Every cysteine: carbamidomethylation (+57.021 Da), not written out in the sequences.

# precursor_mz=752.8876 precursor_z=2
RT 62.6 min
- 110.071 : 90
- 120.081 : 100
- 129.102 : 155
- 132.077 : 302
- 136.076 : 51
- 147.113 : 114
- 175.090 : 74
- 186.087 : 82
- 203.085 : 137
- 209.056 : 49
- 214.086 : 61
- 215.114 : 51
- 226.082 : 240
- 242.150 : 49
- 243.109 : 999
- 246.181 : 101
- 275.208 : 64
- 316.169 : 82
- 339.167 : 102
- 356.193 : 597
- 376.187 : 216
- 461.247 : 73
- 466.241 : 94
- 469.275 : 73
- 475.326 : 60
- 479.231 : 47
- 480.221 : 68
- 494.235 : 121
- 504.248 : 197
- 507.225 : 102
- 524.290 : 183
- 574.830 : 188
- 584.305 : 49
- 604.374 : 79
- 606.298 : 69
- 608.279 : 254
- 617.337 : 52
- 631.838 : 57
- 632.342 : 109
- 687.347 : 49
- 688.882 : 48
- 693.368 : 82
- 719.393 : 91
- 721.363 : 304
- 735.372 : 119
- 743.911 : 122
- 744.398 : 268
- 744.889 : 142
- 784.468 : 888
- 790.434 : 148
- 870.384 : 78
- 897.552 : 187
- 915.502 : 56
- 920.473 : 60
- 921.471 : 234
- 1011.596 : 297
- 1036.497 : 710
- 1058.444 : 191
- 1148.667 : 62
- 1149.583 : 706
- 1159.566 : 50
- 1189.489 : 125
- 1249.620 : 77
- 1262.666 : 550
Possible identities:
* NQLIDMADESLKK	99%
Modified residues: none
Molecular formula: C63H109N17O23S
Theoretical neutral mass: 1503.7603 Da
Matched intensity: 47%
Bond coverage: 9 of 12
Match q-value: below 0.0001
Residues the ladder does not order: N1-Q2, D8-E9, S10-L11
Ions assigned: {"y1-H2O": 129.102, "y1": 147.113, "internal MA-CO": 175.090, "internal MA": 203.085, "a2": 215.114, "b2-NH3": 226.082, "b2": 243.109, "y2": 275.208, "b3-NH3": 339.167, "b3": 356.193, "b4": 469.275, "y4": 475.326, "b5": 584.305, "y11^2": 631.838, "y12-NH3^2": 687.347, "y6": 719.393, "y7": 790.434, "y8": 921.471, "y9": 1036.497, "y10": 1149.583, "y11": 1262.666}
Probably mixed in: GAIDHNIPLITNAR, charge 2, m/z 752.91; its peaks: b3 242.150, y4 461.247, b5 494.235, b6 608.279, b7 721.363, y7 784.468, y8 897.552, y9 1011.596

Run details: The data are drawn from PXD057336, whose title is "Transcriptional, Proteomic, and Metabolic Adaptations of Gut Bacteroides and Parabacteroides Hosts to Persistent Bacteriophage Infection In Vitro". Digestion of the proteins employed trypsin. The instrument in this experiment was Orbitrap Exploris 480; ions were fragmented by HCD.